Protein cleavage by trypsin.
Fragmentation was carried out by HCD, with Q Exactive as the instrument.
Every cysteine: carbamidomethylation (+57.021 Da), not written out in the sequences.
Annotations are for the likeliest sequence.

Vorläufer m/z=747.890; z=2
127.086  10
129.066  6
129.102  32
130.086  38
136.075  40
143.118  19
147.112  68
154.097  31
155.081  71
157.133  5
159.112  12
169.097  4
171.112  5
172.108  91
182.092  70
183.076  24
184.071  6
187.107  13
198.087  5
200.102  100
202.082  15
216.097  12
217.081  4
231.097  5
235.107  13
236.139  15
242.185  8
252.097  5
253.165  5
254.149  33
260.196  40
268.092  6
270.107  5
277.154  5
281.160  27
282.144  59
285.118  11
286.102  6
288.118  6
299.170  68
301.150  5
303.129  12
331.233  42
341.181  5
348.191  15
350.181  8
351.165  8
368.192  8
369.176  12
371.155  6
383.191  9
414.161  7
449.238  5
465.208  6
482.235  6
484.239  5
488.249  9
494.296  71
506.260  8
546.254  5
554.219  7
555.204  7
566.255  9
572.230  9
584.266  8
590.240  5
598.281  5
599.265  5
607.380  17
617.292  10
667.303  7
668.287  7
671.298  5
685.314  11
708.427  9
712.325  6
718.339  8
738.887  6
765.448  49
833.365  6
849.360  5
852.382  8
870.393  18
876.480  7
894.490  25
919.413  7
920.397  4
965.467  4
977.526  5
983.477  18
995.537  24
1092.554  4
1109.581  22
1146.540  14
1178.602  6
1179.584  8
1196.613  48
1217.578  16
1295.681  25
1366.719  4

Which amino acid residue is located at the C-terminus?
Lysine (K)

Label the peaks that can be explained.
147.112 y1, 260.196 y2, 331.233 y3, 494.296 y4, 607.380 y5, 708.427 y6, 765.448 y7, 894.490 y8, 995.537 y9, 1109.581 y10, 1196.613 y11, 1295.681 y12, 1366.719 y13, 200.102 b2, 299.170 b3, 129.102 y1-H2O, 130.086 y1-NH3, 242.185 y2-H2O, 876.480 y8-H2O, 977.526 y9-H2O, 1092.554 y10-NH3, 1178.602 y11-H2O, 1179.584 y11-NH3, 182.092 b2-H2O, 183.076 b2-NH3, 281.160 b3-H2O, 282.144 b3-NH3, 368.192 b4-H2O, 369.176 b4-NH3, 482.235 b5-H2O, 584.266 b6-NH3, 712.325 b7-H2O, 870.393 b9-H2O, 983.477 b10-H2O, 1146.540 b11-H2O, 1217.578 b12-H2O, 172.108 a2, 738.887 prec-H2O 2+, 143.118 internal AV-CO, 159.112 internal VS-CO, 169.097 internal VS-H2O, 171.112 internal AV, 184.071 internal SN-H2O, 187.107 internal VS, 198.087 internal NT-H2O, 202.082 internal SN, 216.097 internal NT, 231.097 internal TE, 235.107 internal YA, 270.107 internal TEG-H2O, 277.154 internal IY, 285.118 internal SNT-H2O, 288.118 internal TEG, 301.150 internal VSN, 303.129 internal SNT, 348.191 internal IYA, 449.238 internal TIYA, 136.075 immonium Y

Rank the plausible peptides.
1. QAVSNTEGTIYAIK (almost certain)

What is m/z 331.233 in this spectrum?
The peak at m/z 331.233 is the ion y3, which here means the last 3 residues (AIK), charge 1+.

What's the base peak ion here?
m/z 200.102: b2, the first 2 residues (QA), charge 1+.